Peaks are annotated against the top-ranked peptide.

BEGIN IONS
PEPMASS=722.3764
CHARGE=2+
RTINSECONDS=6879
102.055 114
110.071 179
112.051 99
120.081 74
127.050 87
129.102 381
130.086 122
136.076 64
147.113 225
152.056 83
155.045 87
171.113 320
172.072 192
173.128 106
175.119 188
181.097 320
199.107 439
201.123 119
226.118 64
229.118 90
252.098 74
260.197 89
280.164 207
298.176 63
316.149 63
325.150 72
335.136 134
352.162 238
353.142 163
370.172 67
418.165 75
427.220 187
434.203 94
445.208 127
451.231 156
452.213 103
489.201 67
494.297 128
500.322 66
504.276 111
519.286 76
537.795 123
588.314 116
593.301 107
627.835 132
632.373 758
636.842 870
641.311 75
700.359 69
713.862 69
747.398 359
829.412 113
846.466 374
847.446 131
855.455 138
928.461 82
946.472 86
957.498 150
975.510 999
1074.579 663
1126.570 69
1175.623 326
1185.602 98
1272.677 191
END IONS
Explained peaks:
m/z 102.055: imm. E
m/z 129.102: y1-H2O
m/z 130.086: y1-NH3
m/z 147.113: y1
m/z 155.045: b2-NH3
m/z 171.113: PT-CO internal
m/z 172.072: b2
m/z 173.128: TV-CO internal
m/z 181.097: PT-H2O internal
m/z 199.107: PT internal
m/z 201.123: TV internal
m/z 229.118: VE internal
m/z 252.098: b3-NH3
m/z 280.164: PTV-H2O internal
m/z 298.176: PTV internal
m/z 352.162: b4-H2O
m/z 353.142: b4-NH3
m/z 370.172: b4
m/z 427.220: PTVE internal
m/z 451.231: b5-H2O
m/z 452.213: b5-NH3
m/z 519.286: y4
m/z 537.795: y9 2+
m/z 588.314: y10 2+
m/z 627.835: y11-H2O 2+
m/z 632.373: y5
m/z 636.842: y11 2+
m/z 641.311: PTVEVD internal
m/z 713.862: prec-NH3 2+
m/z 747.398: y6
m/z 846.466: y7
m/z 957.498: y8-H2O
m/z 975.510: y8
m/z 1074.579: y9
m/z 1175.623: y10
m/z 1272.677: y11
Best match: GNPTVEVDLRTDK
ID confidence: very high
Modifications: none; Chemical formula: C60H102N18O23; Calculated mass: 1442.7365 Da; Bonds covered: 9 of 12; Taxon: Danio rerio; Neutral mass: 1442.738 Da; Order not shown by the fragments: G1-N2, R10-D12

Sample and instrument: Sample species: Danio rerio. Sample details: material: whole brain homogenate. Proteolysis: trypsin. Source instrument: Q Exactive.